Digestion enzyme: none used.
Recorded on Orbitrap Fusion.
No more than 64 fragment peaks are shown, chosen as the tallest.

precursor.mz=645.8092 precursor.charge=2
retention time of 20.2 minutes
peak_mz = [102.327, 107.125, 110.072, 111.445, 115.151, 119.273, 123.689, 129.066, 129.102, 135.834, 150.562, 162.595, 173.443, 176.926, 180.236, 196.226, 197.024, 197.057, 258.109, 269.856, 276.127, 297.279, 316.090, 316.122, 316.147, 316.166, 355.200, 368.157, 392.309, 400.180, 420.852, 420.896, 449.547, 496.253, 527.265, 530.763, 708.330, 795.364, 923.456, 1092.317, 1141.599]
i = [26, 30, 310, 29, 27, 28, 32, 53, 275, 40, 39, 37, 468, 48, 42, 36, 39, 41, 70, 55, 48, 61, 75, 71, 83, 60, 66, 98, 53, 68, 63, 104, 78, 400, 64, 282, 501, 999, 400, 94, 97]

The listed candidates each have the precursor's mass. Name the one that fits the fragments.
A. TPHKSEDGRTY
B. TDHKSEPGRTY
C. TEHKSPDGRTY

Candidate C: TEHKSPDGRTY.

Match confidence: 99%
Fragment matches: imm H at 110.072, b3 at 368.157, b4 at 496.253, y9 2+ at 530.763, y6 at 708.330, b7 at 795.364, y8 at 923.456